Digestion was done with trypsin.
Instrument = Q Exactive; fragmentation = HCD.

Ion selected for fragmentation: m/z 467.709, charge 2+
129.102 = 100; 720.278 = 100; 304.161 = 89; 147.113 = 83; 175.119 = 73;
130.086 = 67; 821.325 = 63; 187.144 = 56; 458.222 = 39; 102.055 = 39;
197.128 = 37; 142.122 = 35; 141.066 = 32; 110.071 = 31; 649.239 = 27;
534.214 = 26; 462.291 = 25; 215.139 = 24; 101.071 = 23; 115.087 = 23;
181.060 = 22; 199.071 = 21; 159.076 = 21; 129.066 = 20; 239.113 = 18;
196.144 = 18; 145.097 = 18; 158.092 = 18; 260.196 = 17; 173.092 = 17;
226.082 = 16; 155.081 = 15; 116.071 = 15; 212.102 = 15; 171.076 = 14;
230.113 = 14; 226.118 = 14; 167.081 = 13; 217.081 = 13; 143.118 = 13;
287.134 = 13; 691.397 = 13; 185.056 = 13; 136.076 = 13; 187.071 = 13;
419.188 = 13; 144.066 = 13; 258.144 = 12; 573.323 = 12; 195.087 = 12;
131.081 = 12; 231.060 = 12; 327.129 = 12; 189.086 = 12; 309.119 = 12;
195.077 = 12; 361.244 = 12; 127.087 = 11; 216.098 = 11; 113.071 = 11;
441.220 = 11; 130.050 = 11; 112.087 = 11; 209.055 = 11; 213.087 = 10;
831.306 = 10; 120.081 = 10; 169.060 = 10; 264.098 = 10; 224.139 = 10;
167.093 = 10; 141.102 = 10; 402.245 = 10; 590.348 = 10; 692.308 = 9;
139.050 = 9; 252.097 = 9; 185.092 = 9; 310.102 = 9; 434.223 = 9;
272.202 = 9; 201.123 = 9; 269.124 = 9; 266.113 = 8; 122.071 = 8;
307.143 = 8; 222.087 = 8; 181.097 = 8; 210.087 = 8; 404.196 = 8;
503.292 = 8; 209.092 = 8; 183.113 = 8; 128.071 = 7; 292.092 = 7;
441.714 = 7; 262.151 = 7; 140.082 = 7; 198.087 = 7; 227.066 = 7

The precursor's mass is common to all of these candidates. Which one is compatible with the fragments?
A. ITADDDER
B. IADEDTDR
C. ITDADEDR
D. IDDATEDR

Candidate A.

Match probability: 99%
Peaks accounted for: E immonium = 102.06, R-NH3 immonium = 112.09, y1-NH3 = 158.09, y1 = 175.12, a2 = 187.14, b2-H2O = 197.13, b2 = 215.14, y2-NH3 = 287.13, y2 = 304.16, y3 = 419.19, y4 = 534.21, y5 = 649.24, y6 = 720.28, y7 = 821.33
Further peaks fit a co-eluting peptide: ENTQTTIK, 2+, precursor 467.75. Ions: y1 = 147.11, y2 = 260.20, y3 = 361.24, y4 = 462.29, y5 = 590.35, y6 = 691.40